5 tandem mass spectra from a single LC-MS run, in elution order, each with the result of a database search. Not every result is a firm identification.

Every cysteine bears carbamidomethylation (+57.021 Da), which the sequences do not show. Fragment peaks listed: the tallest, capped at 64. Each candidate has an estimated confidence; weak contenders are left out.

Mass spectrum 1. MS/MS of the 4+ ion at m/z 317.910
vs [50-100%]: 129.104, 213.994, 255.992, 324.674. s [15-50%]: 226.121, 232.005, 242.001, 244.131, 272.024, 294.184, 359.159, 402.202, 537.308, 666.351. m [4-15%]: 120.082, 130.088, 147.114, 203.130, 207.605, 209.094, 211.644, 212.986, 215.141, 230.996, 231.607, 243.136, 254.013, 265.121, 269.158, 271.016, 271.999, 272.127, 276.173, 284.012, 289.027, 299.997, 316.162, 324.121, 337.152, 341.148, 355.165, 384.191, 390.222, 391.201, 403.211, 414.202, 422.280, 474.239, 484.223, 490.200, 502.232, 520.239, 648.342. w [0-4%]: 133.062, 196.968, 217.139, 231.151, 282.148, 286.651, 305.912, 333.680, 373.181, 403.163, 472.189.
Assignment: DKDMLEDKFK
Conf.: good
Also possible: none found
Intensity explained: 46%
Annotation: y1 (147.114); y2 (294.184); y3 (422.280); y3²⁺ (211.644); y4 (537.308); y4²⁺ (269.158); y5 (666.351); y5²⁺ (333.680); y6²⁺ (390.222); b2 (244.131); b3 (359.159); b4 (490.200); y1-H2O (129.104); y1-NH3 (130.088); y2-H2O (276.173); y3-NH3²⁺ (203.130); y5-H2O (648.342); y5-H2O²⁺ (324.674); b2-H2O (226.121); b3-H2O (341.148); b4-H2O (472.189); int. DKF (391.201); immonium F (120.082)

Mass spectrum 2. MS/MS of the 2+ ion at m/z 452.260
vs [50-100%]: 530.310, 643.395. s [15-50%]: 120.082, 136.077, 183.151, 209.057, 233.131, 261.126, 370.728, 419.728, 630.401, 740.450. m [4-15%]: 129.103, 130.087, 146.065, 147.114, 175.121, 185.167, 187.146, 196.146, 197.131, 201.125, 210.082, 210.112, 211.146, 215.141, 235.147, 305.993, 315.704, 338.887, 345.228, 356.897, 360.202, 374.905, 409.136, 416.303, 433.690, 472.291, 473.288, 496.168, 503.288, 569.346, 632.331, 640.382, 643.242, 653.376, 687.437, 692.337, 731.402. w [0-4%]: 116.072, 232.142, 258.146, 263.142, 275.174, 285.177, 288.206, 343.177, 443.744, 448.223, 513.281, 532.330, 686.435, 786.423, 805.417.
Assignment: YPIGIQGR
Conf.: firm
Also possible: none found
Intensity explained: 50%
Annotation: y1 (175.121); y2 (232.142); y3 (360.202); y4 (473.288); y5 (530.310); y6 (643.395); y7 (740.450); y7²⁺ (370.728); b2 (261.126); y3-NH3 (343.177); y5-NH3 (513.281); a2 (233.131); p-NH3²⁺ (443.744); int. PI-CO (183.151); int. PI (211.146); immonium Y (136.077)

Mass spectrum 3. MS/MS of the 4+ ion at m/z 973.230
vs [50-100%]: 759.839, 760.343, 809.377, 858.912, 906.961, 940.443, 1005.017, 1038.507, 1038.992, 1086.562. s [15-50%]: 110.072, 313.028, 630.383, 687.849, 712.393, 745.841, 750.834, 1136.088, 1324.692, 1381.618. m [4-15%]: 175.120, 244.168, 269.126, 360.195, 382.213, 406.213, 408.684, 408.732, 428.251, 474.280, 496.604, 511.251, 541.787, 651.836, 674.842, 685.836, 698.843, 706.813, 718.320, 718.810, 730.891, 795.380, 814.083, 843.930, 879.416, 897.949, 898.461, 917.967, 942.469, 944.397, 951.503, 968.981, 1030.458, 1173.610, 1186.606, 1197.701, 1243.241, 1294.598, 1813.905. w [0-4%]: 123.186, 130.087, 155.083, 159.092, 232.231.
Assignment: HQGTVTEDKNNASHVVYPVPGNLEEEEWVRPVMK at M+1
Conf.: tentative
Also possible: HQ[Deamidated]GTVTEDKNNASHVVYPVPGNLEEEEWVRPVMK, speculative; HQGTVTEDKN[Deamidated]NASHVVYPVPGNLEEEEWVRPVMK, speculative; HQGTVTEDKNN[Deamidated]ASHVVYPVPGNLEEEEWVRPVMK, speculative
Annotation for the leading candidate: y4 (474.280); y5 (630.383); y9 (1173.610); y10²⁺ (651.836); y15²⁺ (906.961); y17²⁺ (1005.017); y18²⁺ (1086.562); y19²⁺ (1136.088); b14²⁺ (760.343); y1-NH3 (130.087); y3-NH3 (360.195); y15-H2O²⁺ (897.949); y15-NH3²⁺ (898.461); y23-NH3²⁺ (1324.692); int. PGN (269.126); int. PGNL (382.213); immonium H (110.072); immonium W (159.092)

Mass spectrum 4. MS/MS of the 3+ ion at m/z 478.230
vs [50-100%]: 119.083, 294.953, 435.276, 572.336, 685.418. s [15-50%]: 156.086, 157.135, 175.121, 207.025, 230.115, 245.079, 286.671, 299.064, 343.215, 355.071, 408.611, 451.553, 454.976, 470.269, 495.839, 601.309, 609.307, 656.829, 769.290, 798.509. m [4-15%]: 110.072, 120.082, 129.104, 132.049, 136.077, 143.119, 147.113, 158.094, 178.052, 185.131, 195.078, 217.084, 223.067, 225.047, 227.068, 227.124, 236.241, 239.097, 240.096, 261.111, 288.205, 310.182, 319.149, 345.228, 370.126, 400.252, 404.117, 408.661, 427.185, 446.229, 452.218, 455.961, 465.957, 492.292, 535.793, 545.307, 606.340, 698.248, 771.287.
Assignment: TQDECILHFLR at M+1
Conf.: good
Also possible: TQ[Deamidated]DECILHFLR, speculative
The extra dalton could be deamidation or an isotope peak.
Intensity explained: 36%
Annotation for the leading candidate: y1 (175.121); y2 (288.205); y3 (435.276); y4 (572.336); y4²⁺ (286.671); y5 (685.418); y5²⁺ (343.215); y6 (798.509); b2 (230.115); y1-NH3 (158.094); y10-H2O²⁺ (656.829); immonium H (110.072); immonium F (120.082)

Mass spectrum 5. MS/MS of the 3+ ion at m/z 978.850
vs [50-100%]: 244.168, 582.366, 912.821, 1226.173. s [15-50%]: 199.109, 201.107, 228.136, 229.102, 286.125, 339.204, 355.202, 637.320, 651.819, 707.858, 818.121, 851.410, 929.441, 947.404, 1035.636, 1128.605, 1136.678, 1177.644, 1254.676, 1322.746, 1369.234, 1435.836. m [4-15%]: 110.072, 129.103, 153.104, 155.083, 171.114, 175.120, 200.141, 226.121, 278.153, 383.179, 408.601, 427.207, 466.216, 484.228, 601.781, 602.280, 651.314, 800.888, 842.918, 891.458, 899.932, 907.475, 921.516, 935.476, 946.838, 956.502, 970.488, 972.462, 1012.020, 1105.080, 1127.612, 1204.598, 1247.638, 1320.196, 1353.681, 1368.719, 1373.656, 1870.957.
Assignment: PTPMGPPPTSHFH[Oxidation]VLADTPSGLVPLQPK
Conf.: speculative
Also possible: PTPMGPPPTSH[Oxidation]FHVLADTPSGLVPLQPK, speculative; PTPMGPP[Oxidation]PTSHFHVLADTPSGLVPLQPK, speculative; PTPMGPPP[Oxidation]TSHFHVLADTPSGLVPLQPK, speculative
The peaks do not settle the modification site.
Annotation for the leading candidate: y2 (244.168); y5 (582.366); y10 (1035.636); y11 (1136.678); y13 (1322.746); y14 (1435.836); y22²⁺ (1177.644); y23²⁺ (1226.173); y24²⁺ (1254.676); y25²⁺ (1320.196); y26²⁺ (1368.719); y26³⁺ (912.821); b2 (199.109); b4 (427.207); b5 (484.228); b17²⁺ (899.932); y1-H2O (129.103); y3-NH3 (355.202); b3-H2O (278.153); b5-H2O (466.216); a2 (171.114); int. GP (155.083); int. PM-CO (201.107); int. QP (226.121); int. PM (229.102); int. PMG (286.125); int. PLQ (339.204); int. PMGP (383.179); immonium H (110.072)

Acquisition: Organism of origin: Homo sapiens. Proteolysis was carried out with trypsin. Fragment ions were generated by HCD.